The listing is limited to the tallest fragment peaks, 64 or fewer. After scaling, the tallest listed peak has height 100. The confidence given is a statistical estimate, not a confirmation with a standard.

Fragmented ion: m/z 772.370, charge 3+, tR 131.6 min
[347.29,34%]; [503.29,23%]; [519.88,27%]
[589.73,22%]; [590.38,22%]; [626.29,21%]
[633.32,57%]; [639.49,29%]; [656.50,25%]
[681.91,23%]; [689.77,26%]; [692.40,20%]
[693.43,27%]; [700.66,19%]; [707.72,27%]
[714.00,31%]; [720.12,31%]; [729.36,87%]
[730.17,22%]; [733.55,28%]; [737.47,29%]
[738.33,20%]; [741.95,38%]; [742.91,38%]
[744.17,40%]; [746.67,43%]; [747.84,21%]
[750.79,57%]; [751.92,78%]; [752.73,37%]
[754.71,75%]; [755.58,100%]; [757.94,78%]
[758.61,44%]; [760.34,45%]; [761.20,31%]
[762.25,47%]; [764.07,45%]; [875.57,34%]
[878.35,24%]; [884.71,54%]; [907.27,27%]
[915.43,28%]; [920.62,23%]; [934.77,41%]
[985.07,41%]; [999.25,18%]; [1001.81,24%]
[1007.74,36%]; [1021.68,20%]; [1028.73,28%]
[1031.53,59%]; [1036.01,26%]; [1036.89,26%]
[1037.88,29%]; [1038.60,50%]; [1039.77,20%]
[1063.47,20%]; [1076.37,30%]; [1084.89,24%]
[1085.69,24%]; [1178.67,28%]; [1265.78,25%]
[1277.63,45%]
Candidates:
1) [Carbamidomethyl]-AIDESTIDEFVYENEGVSLK (tentative)
Precursor neutral mass: 2314.088 Da
Annotation: 347.29 = y3, 503.29 = y5, 519.88 = y9^2, 589.73 = b10^2, 639.49 = b11^2, 707.72 = y12^2, 746.67 = y7, 747.84 = y7 iso1, 875.57 = y8, 915.43 = y16^2, 985.07 = b17^2, 1028.73 = b18^2 or y18-18^2, 1031.53 = b9, 1037.88 = y18^2, 1038.60 = y9, 1039.77 = y9 iso1, 1178.67 = b10, 1277.63 = b11

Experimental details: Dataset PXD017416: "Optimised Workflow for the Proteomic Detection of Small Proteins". The sample derives from Bacillus subtilis subsp. subtilis str. 168. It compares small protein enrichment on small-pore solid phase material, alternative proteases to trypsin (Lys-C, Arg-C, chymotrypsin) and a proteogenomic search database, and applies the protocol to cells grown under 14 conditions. Experimental condition: strain: 168 trp+; material: cells; extract: Lys-C digest; method: LTQ Orbitrap Elite, CID. The protease used was trypsin. Acquired with CID fragmentation. MS2 resolution: low (0.5 m/z tolerance).